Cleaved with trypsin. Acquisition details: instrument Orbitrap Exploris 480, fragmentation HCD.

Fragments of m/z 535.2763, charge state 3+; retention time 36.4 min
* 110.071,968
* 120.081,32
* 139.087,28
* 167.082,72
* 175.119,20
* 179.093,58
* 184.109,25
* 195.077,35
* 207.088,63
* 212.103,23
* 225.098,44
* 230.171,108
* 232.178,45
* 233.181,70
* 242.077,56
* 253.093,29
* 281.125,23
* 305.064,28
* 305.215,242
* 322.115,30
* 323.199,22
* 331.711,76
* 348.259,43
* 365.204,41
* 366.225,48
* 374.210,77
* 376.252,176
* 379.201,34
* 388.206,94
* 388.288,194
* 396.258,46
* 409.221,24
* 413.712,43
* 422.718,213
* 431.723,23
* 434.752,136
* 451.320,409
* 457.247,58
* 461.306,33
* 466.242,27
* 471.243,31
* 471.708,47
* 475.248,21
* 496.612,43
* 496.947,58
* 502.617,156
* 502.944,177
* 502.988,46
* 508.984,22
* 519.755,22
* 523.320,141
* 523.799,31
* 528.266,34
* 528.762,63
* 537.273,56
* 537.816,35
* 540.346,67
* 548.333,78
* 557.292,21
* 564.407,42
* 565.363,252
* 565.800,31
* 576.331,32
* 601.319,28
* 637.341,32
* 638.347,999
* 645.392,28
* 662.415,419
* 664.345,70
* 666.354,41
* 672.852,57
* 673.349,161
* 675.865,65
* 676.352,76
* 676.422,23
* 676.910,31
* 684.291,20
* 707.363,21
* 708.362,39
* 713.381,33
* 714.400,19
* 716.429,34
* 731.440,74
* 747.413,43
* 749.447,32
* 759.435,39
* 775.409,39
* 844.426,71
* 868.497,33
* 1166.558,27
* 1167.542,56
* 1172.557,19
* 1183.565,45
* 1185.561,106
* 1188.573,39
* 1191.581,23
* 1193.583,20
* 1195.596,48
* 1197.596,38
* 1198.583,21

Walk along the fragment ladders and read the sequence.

Precursor neutral mass is 1602.807 Da (m/z 535.2763, charge state 3+).

With water plus a proton (19.018) as the starting point, the y ladder from the C-terminus reads:
y1 451.320: +432.302 = K(+304.21)
y2 565.363: +114.043 = N
y3 662.415: +97.052 = P
Spacing between the final y ion and MH+: 941.40 = an unresolved gap

b series, N-terminal residue first, counted from a proton (1.007):
b1 376.252: +375.245 = A with the terminal +304.21
b2 523.320: +147.068 = F
b3 638.347: +115.027 = D
b4 775.409: +137.062 = H

b 775.409 plus y 662.415 differs from the neutral mass plus two protons by 167.00 = S(+79.97)

The matched peptide is [TMTpro]-AFDHS[Phospho]PNK[TMTpro], calculated mass 1602.805 Da.

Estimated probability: 0.99
Peak identities: 110.071 (imm(H)), 120.081 (imm(F)), 184.109 (internal-PN-CO), 212.103 (internal-PN), 225.098 (internal-DH-CO), 253.093 (internal-DH), 305.064 (internal-HS[Phospho]), 305.215 (tag ion), 323.199 (y3-NH3++), 331.711 (y3++), 348.259 (a1), 366.225 (y4-H3PO4++), 376.252 (b1), 379.201 (b4-H2O++), 388.206 (b4++), 422.718 (b5-H3PO4++), 434.752 (y5-H3PO4++), 451.320 (y1), 471.243 (b6-H3PO4++), 471.708 (b5++), 502.617 (p-H3PO4+++), 523.320 (b2), 528.266 (b7-H3PO4++), 548.333 (y2-NH3), 565.363 (y2), 565.800 (y7-H3PO4++), 638.347 (b3), 645.392 (y3-NH3), 662.415 (y3), 731.440 (y4-H3PO4), 747.413 (a4), 775.409 (b4), 844.426 (b5-H3PO4), 868.497 (y5-H3PO4)